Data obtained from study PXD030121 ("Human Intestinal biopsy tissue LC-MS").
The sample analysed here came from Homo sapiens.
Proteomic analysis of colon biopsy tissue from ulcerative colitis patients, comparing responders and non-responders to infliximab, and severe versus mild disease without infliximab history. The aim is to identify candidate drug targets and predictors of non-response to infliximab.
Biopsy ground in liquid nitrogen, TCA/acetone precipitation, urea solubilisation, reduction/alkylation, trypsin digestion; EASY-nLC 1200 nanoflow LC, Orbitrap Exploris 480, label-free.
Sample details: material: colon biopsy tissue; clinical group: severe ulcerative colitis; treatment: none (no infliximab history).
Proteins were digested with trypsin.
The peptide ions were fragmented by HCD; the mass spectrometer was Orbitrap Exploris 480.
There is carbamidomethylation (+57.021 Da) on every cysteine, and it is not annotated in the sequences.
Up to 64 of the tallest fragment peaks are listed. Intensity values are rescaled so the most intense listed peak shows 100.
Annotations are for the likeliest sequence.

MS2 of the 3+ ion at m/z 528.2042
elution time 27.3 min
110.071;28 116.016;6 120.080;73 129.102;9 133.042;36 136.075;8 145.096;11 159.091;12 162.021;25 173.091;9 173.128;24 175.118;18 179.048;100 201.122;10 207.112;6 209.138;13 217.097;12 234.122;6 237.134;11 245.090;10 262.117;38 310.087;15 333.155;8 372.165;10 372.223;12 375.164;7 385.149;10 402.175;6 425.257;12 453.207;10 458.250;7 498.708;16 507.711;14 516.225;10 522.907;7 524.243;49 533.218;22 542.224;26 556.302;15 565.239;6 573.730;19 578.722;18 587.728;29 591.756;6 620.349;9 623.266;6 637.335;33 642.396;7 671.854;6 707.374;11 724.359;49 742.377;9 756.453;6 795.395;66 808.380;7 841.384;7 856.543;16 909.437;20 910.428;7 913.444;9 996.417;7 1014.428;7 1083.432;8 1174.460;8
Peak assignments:
179.048  y(1)
310.087  y(2)
372.165  b(3)
1014.428  b(8)
507.711  b(8)^2
1174.460  b(9)
587.728  b(9)^2
217.097  b(2)-H2O
996.417  b(8)-H2O
498.708  b(8)-H2O^2
578.722  b(9)-H2O^2
207.112  a(2)
110.071  immonium H
120.080  immonium F
133.042  immonium C(cam)
136.075  immonium Y
Assignment: AYHPHCFTCVMC (moderate, 80%)